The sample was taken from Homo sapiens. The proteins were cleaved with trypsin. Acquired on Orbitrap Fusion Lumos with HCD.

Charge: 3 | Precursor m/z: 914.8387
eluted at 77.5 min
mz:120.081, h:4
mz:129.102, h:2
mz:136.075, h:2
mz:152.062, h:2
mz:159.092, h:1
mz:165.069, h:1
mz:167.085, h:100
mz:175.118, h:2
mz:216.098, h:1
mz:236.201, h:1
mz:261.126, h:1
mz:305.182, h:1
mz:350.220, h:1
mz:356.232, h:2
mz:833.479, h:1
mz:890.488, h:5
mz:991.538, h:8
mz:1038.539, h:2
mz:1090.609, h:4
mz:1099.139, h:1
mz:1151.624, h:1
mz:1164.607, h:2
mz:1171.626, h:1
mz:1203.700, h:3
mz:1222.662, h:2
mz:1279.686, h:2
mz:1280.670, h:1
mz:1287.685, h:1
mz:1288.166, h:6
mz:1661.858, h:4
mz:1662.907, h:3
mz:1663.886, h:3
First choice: AWTKYQLFLAGLM(ox)LVTGSINTLSAK
Probability correct: 0.90
Competing matches: none close
Molecular formula: C127H204N30O35S
Theoretical neutral mass: 2741.4826 Da
Precursor error: +4.2 ppm
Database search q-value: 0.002
Taxon: Homo sapiens
Precursor neutral mass: 2741.494 Da
Ion assignments:
120.081: imm. F
129.102: y1-H2O
136.075: imm. Y
159.092: imm. W
305.182: y3
833.479: y8
890.488: y9
991.538: y10
1038.539: b8
1090.609: y11
1151.624: b9
1203.700: y12
1222.662: b10
1279.686: b11